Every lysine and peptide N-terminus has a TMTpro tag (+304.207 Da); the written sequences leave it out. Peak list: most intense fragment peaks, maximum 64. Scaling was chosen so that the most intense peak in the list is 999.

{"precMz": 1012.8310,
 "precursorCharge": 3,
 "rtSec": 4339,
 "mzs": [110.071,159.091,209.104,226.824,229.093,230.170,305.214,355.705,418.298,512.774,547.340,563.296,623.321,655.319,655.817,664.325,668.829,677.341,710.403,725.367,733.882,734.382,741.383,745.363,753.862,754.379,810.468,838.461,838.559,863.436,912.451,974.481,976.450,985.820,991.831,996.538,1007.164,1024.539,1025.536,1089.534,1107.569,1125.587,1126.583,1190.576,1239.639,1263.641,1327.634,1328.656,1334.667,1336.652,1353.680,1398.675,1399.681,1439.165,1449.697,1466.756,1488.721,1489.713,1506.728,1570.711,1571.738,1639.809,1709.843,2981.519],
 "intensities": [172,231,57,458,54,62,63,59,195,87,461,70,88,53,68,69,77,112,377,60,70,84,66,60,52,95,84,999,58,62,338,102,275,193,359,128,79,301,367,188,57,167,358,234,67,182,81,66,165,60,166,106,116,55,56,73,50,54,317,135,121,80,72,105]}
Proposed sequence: LEYQWTNNIGDAHTIGTRPDNGM(+15.99)L, 95% / LEYQWTNNIGDAHTIGTRP(+15.99)DNGML, 5%
Modified residues: oxidation on M23; Elemental formula: C125[13C]7H203N35[15N]2O43S; Matched intensity: 70%; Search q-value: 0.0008
What each peak is, assuming the first: 976.450 y9; 1089.534 y10; 1190.576 y11; 1327.634 y12; 664.325 y12++; 1398.675 y13; 1570.711 y15; 418.298 b1; 547.340 b2; 710.403 b3; 838.461 b4; 1024.539 b5; 1125.587 b6; 1239.639 b7; 1353.680 b8; 1466.756 b9; 1709.843 b12; 974.481 b14++; 754.379 y7-CH4SO; 912.451 y9-CH4SO; 1025.536 y10-CH4SO; 1126.583 y11-CH4SO; 1263.641 y12-CH4SO; 655.319 y12-H2O++; 655.817 y12-NH3++; 1449.697 y14-CH4SO; 1506.728 y15-CH4SO; 1107.569 b6-H2O; 1336.652 b8-NH3; 810.468 a4; 1007.164 parent-NH3+++; 209.104 internal AH; 229.093 internal NN; 110.071 immonium H; 159.091 immonium W; 305.214 intact tag; 1399.681 y13 isotope

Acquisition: Protease: trypsin. Source instrument: Orbitrap Fusion Lumos.